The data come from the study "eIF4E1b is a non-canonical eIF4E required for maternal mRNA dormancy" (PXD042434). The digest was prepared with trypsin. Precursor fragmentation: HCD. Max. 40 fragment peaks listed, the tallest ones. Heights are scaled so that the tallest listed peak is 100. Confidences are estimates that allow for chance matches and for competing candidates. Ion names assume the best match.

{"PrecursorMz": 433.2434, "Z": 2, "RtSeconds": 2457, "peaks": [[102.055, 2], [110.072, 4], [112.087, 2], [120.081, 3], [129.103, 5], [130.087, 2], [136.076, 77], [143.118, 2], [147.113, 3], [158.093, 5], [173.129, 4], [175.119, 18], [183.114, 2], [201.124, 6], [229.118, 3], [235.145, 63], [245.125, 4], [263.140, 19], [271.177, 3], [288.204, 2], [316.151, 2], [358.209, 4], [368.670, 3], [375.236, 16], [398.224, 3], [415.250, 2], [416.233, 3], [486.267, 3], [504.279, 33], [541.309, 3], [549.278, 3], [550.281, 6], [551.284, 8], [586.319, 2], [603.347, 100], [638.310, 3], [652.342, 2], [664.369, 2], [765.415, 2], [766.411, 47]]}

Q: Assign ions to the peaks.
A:
175.119 y1
288.204 y2
375.236 y3
504.279 y4
603.347 y5
766.411 y6
263.140 b2
158.093 y1-NH3
271.177 y2-NH3
358.209 y3-NH3
486.267 y4-H2O
586.319 y5-NH3
235.145 a2
173.129 int. SL-CO
183.114 int. SL-H2O
201.124 int. SL
229.118 int. VE
316.151 int. VES
102.055 E immonium
112.087 R-NH3 immonium
136.076 Y immonium

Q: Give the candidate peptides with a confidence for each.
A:
1. VYVESLR | 99%

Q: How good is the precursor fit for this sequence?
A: The error is +2.0 ppm, given a calculated m/z of 433.2425.

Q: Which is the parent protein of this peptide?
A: Interferon-inducible double-stranded RNA-dependent protein kinase activator A homolog (prkra, B0V3F8), residues 182 to 188.